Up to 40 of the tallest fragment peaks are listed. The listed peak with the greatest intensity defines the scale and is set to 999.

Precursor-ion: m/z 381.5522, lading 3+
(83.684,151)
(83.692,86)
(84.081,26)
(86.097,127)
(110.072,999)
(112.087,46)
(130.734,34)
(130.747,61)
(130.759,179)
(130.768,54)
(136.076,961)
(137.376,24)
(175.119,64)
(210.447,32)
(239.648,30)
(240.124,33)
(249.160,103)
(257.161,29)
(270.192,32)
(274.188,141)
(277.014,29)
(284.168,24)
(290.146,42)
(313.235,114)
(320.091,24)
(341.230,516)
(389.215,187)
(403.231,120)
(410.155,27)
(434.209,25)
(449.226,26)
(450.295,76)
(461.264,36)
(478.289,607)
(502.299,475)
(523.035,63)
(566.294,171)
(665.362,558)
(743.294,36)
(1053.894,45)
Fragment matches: y2 +RV at 274.188; y3 +D at 389.215; y4 +I at 502.299; y5 +Y at 665.362; b2 +RL at 270.192; b3 +A at 341.230; b4 +H at 478.289; b4 2+ at 239.648; y2-NH3 at 257.161; b4-NH3 at 461.264; a3 at 313.235; a4 at 450.295; immonium L/I at 86.097; immonium H at 110.072; immonium R-NH3 at 112.087; immonium Y at 136.076
Possible identities:
1) RLAHYIDRV (prob. 0.99)
PTMs: none
Formula: C51H83N17O13
Precursor mass error: -0.7 ppm
Share of listed intensity explained: 77%
Bonds covered: 6 of 8
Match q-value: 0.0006
Protein's organism: Homo sapiens
Neutral mass: 1141.635 Da

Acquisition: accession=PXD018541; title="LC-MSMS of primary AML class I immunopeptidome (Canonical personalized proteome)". In terms of species, the sample is from Homo sapiens. Conditions of this sample: material: leukemic blasts; clinical group: acute myeloid leukemia; extract: MHC class I peptides. Was there a digestion step? No, the peptides were measured without protease treatment. Note that the instrument was Q Exactive HF.